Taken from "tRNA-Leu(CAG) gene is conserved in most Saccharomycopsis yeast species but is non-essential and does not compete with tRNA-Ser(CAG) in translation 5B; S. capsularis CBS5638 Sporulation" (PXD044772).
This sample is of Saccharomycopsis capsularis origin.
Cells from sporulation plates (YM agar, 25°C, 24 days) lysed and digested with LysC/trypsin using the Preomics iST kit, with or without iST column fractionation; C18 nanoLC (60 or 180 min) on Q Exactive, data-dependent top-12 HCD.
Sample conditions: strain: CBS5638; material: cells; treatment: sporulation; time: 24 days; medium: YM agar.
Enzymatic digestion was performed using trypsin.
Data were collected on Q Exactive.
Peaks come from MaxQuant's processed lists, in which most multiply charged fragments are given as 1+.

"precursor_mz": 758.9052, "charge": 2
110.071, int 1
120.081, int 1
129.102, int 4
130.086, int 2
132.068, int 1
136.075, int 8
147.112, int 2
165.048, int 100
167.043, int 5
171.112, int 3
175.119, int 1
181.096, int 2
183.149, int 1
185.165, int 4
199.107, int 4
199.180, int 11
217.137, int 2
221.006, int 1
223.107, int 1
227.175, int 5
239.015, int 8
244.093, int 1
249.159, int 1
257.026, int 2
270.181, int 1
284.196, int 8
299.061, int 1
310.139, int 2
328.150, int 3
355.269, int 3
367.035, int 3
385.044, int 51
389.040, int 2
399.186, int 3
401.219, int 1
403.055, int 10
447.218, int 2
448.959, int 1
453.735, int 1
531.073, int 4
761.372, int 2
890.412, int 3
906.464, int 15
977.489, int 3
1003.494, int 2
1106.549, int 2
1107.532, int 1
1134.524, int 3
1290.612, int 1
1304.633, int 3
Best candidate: IIGVMIESNINEGK - 90%
PTMs: none
Formula: C65H113N17O22S
Precursor error: -0.5 ppm
Backbone bonds with an ion: 8 of 13
Protein: Phospho-2-dehydro-3-deoxyheptonate aldolase (DASC09_006180, A0AAV5QEW4)
Residues: 300-313
Neutral mass: 1515.796 Da
Ion assignments:
110.071, int 1 [?]
120.081, int 1 [?]
129.102, int 4 [y1-H2O]
130.086, int 2 [y1-NH3]
132.068, int 1 [?]
136.075, int 8 [?]
147.112, int 2 [y1]
165.048, int 100 [?]
167.043, int 5 [?]
171.112, int 3 [?]
175.119, int 1 [?]
181.096, int 2 [?]
183.149, int 1 [?]
185.165, int 4 [?]
199.107, int 4 [?]
199.180, int 11 [a2]
217.137, int 2 [?]
221.006, int 1 [?]
223.107, int 1 [?]
227.175, int 5 [b2]
239.015, int 8 [?]
244.093, int 1 [?]
249.159, int 1 [?]
257.026, int 2 [?]
270.181, int 1 [?]
284.196, int 8 [b3]
299.061, int 1 [?]
310.139, int 2 [?]
328.150, int 3 [?]
355.269, int 3 [?]
367.035, int 3 [?]
385.044, int 51 [?]
389.040, int 2 [?]
399.186, int 3 [?]
401.219, int 1 [?]
403.055, int 10 [?]
447.218, int 2 [y4]
448.959, int 1 [?]
453.735, int 1 [?]
531.073, int 4 [?]
761.372, int 2 [y7]
890.412, int 3 [y8]
906.464, int 15 [?]
977.489, int 3 [?]
1003.494, int 2 [y9]
1106.549, int 2 [?]
1107.532, int 1 [?]
1134.524, int 3 [y10]
1290.612, int 1 [y12]
1304.633, int 3 [?]